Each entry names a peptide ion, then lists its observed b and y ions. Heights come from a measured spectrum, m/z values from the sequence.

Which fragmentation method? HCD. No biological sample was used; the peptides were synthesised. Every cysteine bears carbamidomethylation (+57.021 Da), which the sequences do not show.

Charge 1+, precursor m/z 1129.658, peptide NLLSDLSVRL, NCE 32
228.134	120	b2
288.203	50	y2
341.218	120	b3
387.271	40	y3
428.250	40	b4
474.303	220	y4
543.277	140	b5
587.388	999	y5
656.361	80	b6
702.414	40	y6
743.393	50	b7
789.446	30	y7
842.462	20	b8
902.531	40	y8
998.563	190	b9
1015.615	30	y9

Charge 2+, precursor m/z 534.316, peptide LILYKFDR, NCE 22
175.119	140	y1
227.175	490	b2
283.158	10	y4++
290.146	20	y2
340.259	190	b3
364.690	30	y5++
421.232	999	y6++
437.214	150	y3
477.774	220	y7++
503.323	50	b4
565.309	220	y4
631.418	20	b5
728.373	400	y5
841.457	659	y6
893.513	100	b7
954.541	20	y7

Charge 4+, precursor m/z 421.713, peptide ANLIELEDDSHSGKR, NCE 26
175.119	130	y1
186.087	390	b2
292.667	140	y5++
299.171	509	b3
336.183	260	y6++
360.235	70	y3
381.851	50	y10+++
393.696	300	y7++
412.255	150	b4
447.267	300	y4
451.210	999	y8++
515.731	889	y9++
541.298	170	b5
572.273	460	y10++
584.326	100	y5
636.794	320	y11++
654.382	40	b6
671.358	80	y6
693.336	170	y12++

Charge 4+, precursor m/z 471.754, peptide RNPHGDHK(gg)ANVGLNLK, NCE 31
147.113	270	y1
253.135	150	b4++
260.197	120	y2
271.151	130	b2
281.646	40	b5++
322.211	30	y6++
339.159	90	b6++
352.841	50	b8+++
368.204	70	b3
374.240	170	y3
376.520	270	b9+++
407.689	190	b7++
414.534	290	b10+++
447.557	200	b11+++
466.564	50	b12+++
487.324	140	y4
504.259	30	b13+++
505.263	110	b4
528.758	90	b8++
542.273	80	b14+++
544.345	999	y5
562.284	60	b5
564.276	270	b9++
621.298	310	b10++
643.414	280	y6
670.832	60	b11++
677.311	170	b6
690.373	140	y12++
699.343	90	b12++
755.885	90	b13++
757.457	200	y7
812.906	90	b14++
814.370	70	b7
828.494	140	y8

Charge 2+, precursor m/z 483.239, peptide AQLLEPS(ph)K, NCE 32
147.113	100	y1
200.103	689	b2
313.187	999	b3
411.164	120	y3
540.207	20	y4
555.314	230	b5
653.291	30	y5
766.375	120	y6

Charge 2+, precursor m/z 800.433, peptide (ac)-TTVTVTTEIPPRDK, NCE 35
147.113	200	y1
245.113	60	b2
344.182	290	b3
418.241	130	y3
445.229	230	b4
515.294	100	y4
544.298	60	b5
612.346	999	y5
628.846	40	y11++
725.430	290	y6
854.473	140	y7
955.521	230	y8
1056.568	559	y9
1155.637	240	y10
1256.684	370	y11

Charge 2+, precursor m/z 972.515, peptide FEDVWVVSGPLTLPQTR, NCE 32
175.119	100	y1
276.167	20	y2
277.118	200	b2
392.145	500	b3
491.214	240	b4
501.278	549	y4
614.362	150	y5
677.293	210	b5
715.410	110	y6
776.361	160	b6
828.494	30	y7
875.430	50	b7
925.547	410	y8
982.568	589	y9
1069.600	999	y10
1168.668	919	y11
1267.737	470	y12
1453.816	300	y13
1667.911	20	y15

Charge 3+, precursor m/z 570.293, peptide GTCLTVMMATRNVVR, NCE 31
159.076	70	b2
175.119	80	y1
319.107	70	b3
408.246	10	y7++
473.766	50	y8++
539.286	220	y9++
588.821	280	y10++
639.344	999	y11++
695.887	500	y12++
767.881	10	b14++
775.902	460	y13++